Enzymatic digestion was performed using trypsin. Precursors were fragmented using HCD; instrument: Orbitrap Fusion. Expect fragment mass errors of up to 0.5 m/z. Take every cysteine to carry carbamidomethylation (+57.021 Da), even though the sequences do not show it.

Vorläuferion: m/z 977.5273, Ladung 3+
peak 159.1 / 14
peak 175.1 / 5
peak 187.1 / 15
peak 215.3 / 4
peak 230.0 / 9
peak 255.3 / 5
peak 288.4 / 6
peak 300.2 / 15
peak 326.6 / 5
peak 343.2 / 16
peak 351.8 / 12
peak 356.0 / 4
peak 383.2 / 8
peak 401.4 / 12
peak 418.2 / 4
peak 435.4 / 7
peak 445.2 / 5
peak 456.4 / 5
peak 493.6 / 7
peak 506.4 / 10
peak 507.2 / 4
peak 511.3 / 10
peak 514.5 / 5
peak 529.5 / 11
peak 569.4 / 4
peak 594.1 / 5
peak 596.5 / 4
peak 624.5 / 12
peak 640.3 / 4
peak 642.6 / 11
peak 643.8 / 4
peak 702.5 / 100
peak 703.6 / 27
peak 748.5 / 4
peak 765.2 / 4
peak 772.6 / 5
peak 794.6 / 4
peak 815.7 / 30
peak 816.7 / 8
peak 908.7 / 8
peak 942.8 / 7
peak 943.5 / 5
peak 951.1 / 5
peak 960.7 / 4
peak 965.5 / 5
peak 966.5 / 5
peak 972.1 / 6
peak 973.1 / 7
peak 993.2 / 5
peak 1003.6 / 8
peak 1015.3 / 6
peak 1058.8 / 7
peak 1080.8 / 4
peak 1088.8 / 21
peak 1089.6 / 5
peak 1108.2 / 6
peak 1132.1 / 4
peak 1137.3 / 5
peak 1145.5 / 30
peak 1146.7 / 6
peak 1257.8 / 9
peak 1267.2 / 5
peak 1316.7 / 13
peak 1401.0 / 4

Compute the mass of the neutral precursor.
2929.560 Da, which is the difference m/z − 1.00728 multiplied by 3.

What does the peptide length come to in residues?
Residues: 26.

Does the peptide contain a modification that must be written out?
Negative.

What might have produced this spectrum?
* SVLTQIIFEQENKAGDDNLLPVAFLR (prob. 99%)

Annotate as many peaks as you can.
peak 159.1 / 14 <a2>
peak 175.1 / 5 <y1>
peak 187.1 / 15 <b2>
peak 215.3 / 4 <unknown>
peak 230.0 / 9 <unknown>
peak 255.3 / 5 <unknown>
peak 288.4 / 6 <y2>
peak 300.2 / 15 <b3>
peak 326.6 / 5 <unknown>
peak 343.2 / 16 <unknown>
peak 351.8 / 12 <y6^2+>
peak 356.0 / 4 <unknown>
peak 383.2 / 8 <unknown>
peak 401.4 / 12 <b4>
peak 418.2 / 4 <unknown>
peak 435.4 / 7 <y3>
peak 445.2 / 5 <unknown>
peak 456.4 / 5 <unknown>
peak 493.6 / 7 <unknown>
peak 506.4 / 10 <y4>
peak 507.2 / 4 <y4 isotope>
peak 511.3 / 10 <unknown>
peak 514.5 / 5 <unknown>
peak 529.5 / 11 <b5>
peak 569.4 / 4 <unknown>
peak 594.1 / 5 <unknown>
peak 596.5 / 4 <unknown>
peak 624.5 / 12 <b6-H2O>
peak 640.3 / 4 <unknown>
peak 642.6 / 11 <b6>
peak 643.8 / 4 <unknown>
peak 702.5 / 100 <y6>
peak 703.6 / 27 <y6 isotope>
peak 748.5 / 4 <unknown>
peak 765.2 / 4 <y14^2+>
peak 772.6 / 5 <unknown>
peak 794.6 / 4 <unknown>
peak 815.7 / 30 <y7>
peak 816.7 / 8 <y7 isotope>
peak 908.7 / 8 <unknown>
peak 942.8 / 7 <unknown>
peak 943.5 / 5 <unknown>
peak 951.1 / 5 <unknown>
peak 960.7 / 4 <unknown>
peak 965.5 / 5 <unknown>
peak 966.5 / 5 <unknown>
peak 972.1 / 6 <unknown>
peak 973.1 / 7 <unknown>
peak 993.2 / 5 <unknown>
peak 1003.6 / 8 <a9>
peak 1015.3 / 6 <y18^2+>
peak 1058.8 / 7 <b19^2+>
peak 1080.8 / 4 <unknown>
peak 1088.8 / 21 <y19^2+>
peak 1089.6 / 5 <unknown>
peak 1108.2 / 6 <unknown>
peak 1132.1 / 4 <unknown>
peak 1137.3 / 5 <unknown>
peak 1145.5 / 30 <y20^2+>
peak 1146.7 / 6 <unknown>
peak 1257.8 / 9 <unknown>
peak 1267.2 / 5 <unknown>
peak 1316.7 / 13 <y23^2+>
peak 1401.0 / 4 <unknown>